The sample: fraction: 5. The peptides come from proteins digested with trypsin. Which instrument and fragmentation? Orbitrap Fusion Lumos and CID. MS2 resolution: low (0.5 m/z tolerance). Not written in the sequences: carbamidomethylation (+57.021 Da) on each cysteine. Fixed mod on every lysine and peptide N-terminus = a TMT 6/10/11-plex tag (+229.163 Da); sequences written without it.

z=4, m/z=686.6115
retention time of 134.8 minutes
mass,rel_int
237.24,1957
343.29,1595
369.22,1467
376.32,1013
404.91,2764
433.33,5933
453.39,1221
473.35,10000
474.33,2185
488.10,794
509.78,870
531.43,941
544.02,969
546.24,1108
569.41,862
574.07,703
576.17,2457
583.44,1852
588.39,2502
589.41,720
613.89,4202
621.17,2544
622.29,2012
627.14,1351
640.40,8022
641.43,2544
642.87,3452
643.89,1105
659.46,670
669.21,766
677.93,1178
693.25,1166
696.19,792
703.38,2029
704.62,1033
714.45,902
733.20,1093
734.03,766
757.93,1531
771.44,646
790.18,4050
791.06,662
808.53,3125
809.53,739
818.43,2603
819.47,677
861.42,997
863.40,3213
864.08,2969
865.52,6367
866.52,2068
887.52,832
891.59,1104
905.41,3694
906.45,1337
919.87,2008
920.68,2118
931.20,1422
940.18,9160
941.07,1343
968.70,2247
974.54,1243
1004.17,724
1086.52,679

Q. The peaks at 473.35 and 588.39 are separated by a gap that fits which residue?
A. The difference is 115.04, which corresponds to aspartate (D), residue mass 115.03.

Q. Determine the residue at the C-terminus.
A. Lysine [K].

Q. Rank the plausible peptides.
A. IPEAPAGPPSDFGLFLSDDDPK (confident, 99%)

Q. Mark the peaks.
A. 237.24 -> y2++, 343.29 -> b1, 376.32 -> y1, 433.33 -> b7++, 453.39 -> y6++, 473.35 -> y2, 474.33 -> y2 isotope, 509.78 -> y7++, 569.41 -> b3, 583.44 -> y8++, 588.39 -> y3, 589.41 -> y3 isotope, 640.40 -> b4, 641.43 -> b4 isotope, 703.38 -> y4, 790.18 -> b14++, 808.53 -> b6, 809.53 -> b6 isotope, 818.43 -> y5, 819.47 -> y5 isotope, 863.40 -> b15++, 865.52 -> b7, 866.52 -> b7 isotope, 891.59 -> y14++, 905.41 -> y6, 906.45 -> y6 isotope, 940.18 -> y15++, 968.70 -> y16++, 1004.17 -> y17++

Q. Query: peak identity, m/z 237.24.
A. The ion y2++ gives the peak at m/z 237.24; it corresponds to the last 2 residues (PK), charge 2+.